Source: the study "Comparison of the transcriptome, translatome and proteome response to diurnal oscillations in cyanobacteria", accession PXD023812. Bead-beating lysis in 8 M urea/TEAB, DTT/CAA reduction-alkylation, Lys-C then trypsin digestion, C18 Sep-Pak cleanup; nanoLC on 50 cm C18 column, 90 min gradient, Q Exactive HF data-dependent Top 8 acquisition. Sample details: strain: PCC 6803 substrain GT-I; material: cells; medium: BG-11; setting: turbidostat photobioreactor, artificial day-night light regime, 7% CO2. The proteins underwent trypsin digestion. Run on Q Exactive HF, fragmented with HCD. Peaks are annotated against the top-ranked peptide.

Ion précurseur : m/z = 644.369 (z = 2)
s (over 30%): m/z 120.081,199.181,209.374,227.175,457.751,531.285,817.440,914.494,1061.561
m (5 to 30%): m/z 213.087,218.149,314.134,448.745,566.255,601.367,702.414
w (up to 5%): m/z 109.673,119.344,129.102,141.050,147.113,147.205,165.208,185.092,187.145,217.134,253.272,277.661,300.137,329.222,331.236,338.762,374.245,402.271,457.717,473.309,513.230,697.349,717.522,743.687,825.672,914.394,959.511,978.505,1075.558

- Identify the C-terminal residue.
  That is lysine (K).

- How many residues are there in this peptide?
  Residue count: 13.

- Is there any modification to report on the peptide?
  No reportable modification.

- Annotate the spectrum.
  147.113 = y1 +K; 218.149 = y2 +A; 331.236 = y3 +L; 402.271 = y4 +A; 473.309 = y5 +A; 601.367 = y7 +GA; 702.414 = y8 +T; 817.440 = y9 +D; 914.494 = y10 +P; 457.751 = y10 2+; 1061.561 = y11 +F; 531.285 = y11 2+; 227.175 = b2 +II; 374.245 = b3 +F; 129.102 = y1-H2O; 448.745 = y10-H2O 2+; 199.181 = a2; 185.092 = int PD-CO; 213.087 = int PD; 314.134 = int PDT; 513.230 = int PDTGAA; 120.081 = F immonium

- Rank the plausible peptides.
  1. IIFPDTGAAALAK - 0.99

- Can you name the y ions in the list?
  y1, y2, y3, y4, y5, y7, y8, y9, y10 and y11.